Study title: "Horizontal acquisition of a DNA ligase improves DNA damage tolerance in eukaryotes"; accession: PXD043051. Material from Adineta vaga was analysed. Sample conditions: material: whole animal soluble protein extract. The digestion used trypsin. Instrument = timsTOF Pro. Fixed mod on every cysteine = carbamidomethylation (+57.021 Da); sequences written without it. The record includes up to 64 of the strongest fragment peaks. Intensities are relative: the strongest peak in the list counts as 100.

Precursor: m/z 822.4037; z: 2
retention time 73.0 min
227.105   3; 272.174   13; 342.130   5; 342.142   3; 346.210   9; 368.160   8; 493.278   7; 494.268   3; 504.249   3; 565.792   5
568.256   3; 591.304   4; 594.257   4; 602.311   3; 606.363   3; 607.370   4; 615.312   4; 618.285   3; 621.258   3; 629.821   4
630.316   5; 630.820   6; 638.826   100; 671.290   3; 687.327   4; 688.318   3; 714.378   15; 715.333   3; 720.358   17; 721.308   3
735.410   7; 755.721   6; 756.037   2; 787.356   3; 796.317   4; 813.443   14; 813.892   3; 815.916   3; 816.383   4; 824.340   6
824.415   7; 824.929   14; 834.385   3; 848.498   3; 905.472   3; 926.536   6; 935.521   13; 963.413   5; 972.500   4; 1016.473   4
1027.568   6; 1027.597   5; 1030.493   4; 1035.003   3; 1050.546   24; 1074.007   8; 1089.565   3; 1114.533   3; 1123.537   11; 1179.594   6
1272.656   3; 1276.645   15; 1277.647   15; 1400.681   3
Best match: FGYPEN(deam)SIELFAQK (confidence 0.99)
Precursor mass error: +3.0 ppm
Bond coverage: 10 of 13
Precursor neutral mass: 1642.793 Da
Residues whose order the peaks leave open: F1-G2, A12-K14
Peak labels:
227.11,internal PE
342.13,internal PEN(deam)
346.21,y3
368.16,b3
493.28,y4
594.26,b5
606.36,y5
629.82,y11-H2O++
630.32,y11-NH3++
630.82,y11-NH3++ isotope
638.83,y11++
671.29,internal PEN(deam)SIE
720.36,y12++
735.41,y6
796.32,b7
813.89,prec-NH3++
935.52,y8
1050.55,y9
1179.59,y10
1276.65,y11
1277.65,y11 isotope